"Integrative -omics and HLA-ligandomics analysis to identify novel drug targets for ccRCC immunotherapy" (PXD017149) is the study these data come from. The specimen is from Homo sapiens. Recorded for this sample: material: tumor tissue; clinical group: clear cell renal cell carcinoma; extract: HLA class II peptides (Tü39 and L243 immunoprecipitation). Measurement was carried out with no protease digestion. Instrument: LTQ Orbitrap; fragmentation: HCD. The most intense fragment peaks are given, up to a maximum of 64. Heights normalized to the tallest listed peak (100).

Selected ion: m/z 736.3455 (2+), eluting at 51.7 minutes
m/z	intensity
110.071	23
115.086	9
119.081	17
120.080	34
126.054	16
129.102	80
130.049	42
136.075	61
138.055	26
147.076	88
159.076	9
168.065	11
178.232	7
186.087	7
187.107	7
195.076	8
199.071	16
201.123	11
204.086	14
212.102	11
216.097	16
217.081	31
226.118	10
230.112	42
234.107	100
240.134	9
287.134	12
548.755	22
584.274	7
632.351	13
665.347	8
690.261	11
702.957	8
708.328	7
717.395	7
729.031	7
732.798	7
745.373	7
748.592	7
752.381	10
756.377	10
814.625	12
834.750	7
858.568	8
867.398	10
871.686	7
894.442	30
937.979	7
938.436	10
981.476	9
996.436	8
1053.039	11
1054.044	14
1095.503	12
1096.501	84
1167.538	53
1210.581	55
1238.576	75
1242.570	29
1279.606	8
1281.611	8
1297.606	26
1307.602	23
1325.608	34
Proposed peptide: TQFVRFDSDAASQ, firm, 99%
Formula: C63H94N18O23; Theoretical neutral mass: 1470.6739 Da; Precursor error: +1.7 ppm; Explained intensity: 62%; Backbone bonds with an ion: 10 of 12; Protein match: HLA class I histocompatibility antigen, A alpha chain (HLA-A, P04439)
Marked peaks:
110.071	23	?
115.086	9	?
119.081	17	?
120.080	34	F immonium
126.054	16	?
129.102	80	?
130.049	42	y1-NH3
136.075	61	?
138.055	26	?
147.076	88	y1
159.076	9	int(AS)
168.065	11	?
178.232	7	?
186.087	7	?
187.107	7	?
195.076	8	?
199.071	16	?
201.123	11	?
204.086	14	?
212.102	11	b2-H2O
216.097	16	y2-H2O
217.081	31	y2-NH3
226.118	10	?
230.112	42	b2
234.107	100	y2
240.134	9	?
287.134	12	y3-H2O
548.755	22	b9(2+)
584.274	7	b10(2+)
632.351	13	b5
665.347	8	?
690.261	11	?
702.957	8	?
708.328	7	?
717.395	7	?
729.031	7	?
732.798	7	?
745.373	7	?
748.592	7	?
752.381	10	?
756.377	10	?
814.625	12	?
834.750	7	?
858.568	8	?
867.398	10	?
871.686	7	?
894.442	30	b7
937.979	7	?
938.436	10	?
981.476	9	b8
996.436	8	y9
1053.039	11	?
1054.044	14	?
1095.503	12	y10
1096.501	84	b9
1167.538	53	b10
1210.581	55	a11
1238.576	75	b11
1242.570	29	y11
1279.606	8	?
1281.611	8	?
1297.606	26	a12
1307.602	23	b12-H2O
1325.608	34	b12